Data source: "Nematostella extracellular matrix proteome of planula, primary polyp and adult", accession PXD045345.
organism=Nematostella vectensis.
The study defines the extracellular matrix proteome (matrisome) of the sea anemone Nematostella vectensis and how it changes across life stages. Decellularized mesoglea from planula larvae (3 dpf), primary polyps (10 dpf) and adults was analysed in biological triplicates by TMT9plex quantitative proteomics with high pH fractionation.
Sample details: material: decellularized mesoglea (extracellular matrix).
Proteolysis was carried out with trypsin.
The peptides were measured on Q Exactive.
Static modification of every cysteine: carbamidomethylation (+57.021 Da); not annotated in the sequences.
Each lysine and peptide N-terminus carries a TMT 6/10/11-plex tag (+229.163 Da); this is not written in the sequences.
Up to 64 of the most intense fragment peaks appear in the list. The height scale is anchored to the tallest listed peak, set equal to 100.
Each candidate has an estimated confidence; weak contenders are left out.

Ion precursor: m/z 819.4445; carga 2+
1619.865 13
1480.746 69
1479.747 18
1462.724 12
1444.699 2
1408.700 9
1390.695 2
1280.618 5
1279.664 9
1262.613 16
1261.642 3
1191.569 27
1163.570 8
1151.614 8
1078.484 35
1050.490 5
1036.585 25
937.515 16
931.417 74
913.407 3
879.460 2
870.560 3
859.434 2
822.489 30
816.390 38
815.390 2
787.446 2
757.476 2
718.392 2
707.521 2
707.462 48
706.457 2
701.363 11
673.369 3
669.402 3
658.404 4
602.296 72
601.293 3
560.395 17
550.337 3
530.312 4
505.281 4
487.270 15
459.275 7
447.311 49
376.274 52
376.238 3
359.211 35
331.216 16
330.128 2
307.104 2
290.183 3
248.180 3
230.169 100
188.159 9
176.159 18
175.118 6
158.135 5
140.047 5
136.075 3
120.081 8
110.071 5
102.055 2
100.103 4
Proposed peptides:
* EQDVDDFIAK 99%
Chemical formula: C67[13C]8H118N14[15N]2O24
Matched intensity: 75%
Bonds covered: 9 of 9
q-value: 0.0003
From protein: N-acetylgalactosamine kinase (NEMVEDRAFT_v1g197607, A7RIH5)
Order not fixed by the main ion series: none
Peak assignments: y1 (376.27), y2 (447.31), y3 (560.40), y4 (707.46), y5 (822.49), y6 (937.52), y7 (1036.59), y8 (1151.61), y9 (1279.66), b1 (359.21), b2 (487.27), b3 (602.30), b4 (701.36), b5 (816.39), b6 (931.42), b7 (1078.48), b8 (1191.57), b9 (1262.61), b6-H2O (913.41), a1 (331.22), a2 (459.28), a4 (673.37), a7 (1050.49), a8 (1163.57), int DVD (330.13), E immonium (102.06), F immonium (120.08), intact tag (230.17)